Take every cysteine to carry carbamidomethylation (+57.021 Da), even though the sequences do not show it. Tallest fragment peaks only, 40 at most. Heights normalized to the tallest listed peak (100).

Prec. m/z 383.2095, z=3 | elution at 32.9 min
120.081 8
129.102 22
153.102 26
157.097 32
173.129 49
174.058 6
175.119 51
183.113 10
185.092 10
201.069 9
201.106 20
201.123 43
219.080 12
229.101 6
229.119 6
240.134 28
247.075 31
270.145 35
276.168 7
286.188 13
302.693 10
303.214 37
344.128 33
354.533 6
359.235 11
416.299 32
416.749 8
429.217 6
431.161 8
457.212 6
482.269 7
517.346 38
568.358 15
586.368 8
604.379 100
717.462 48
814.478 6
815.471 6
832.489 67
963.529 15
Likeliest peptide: SPMDLSTIKR
Estimated probability: 99%
Error: -0.0 ppm; Intensity explained: 81%; Backbone bonds with an ion: 8 of 9; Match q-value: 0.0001; Precursor neutral mass: 1146.607 Da
Labelled peaks:
120.081 8 ?
129.102 22 ?
153.102 26 ?
157.097 32 a2
173.129 49 int(LS-28)
174.058 6 ?
175.119 51 y1
183.113 10 int(LS-18)
185.092 10 b2
201.069 9 ?
201.106 20 int(PM-28)
201.123 43 int(LS)
219.080 12 int(MD-28)
229.101 6 int(PM)
229.119 6 int(DL)
240.134 28 ?
247.075 31 int(MD)
270.145 35 ?
276.168 7 ?
286.188 13 y2-17
302.693 10 y5(2+)
303.214 37 y2
344.128 33 int(PMD)
354.533 6 ?
359.235 11 y6(2+)
416.299 32 y3
416.749 8 y7(2+)
429.217 6 ?
431.161 8 b4
457.212 6 int(PMDL)
482.269 7 y8(2+)
517.346 38 y4
568.358 15 ?
586.368 8 y5-18
604.379 100 y5
717.462 48 y6
814.478 6 y7-18
815.471 6 y7-17
832.489 67 y7
963.529 15 y8

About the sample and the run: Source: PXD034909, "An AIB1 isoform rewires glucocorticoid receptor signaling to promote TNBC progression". The sample material stems from Homo sapiens. Recorded for this sample: strain: HEK-293T; material: cells; genotype: transient overexpression of murine AIB1 exon 5 skipped isoform (AIB1∆5); time: 24 h after transfection; treatment: pull-down with anti-AIB1 antibody; extract: AIB1 immunoprecipitate. The protein sample was treated with trypsin for digestion. The instrument in this experiment was Orbitrap Fusion Lumos; ions were fragmented by HCD.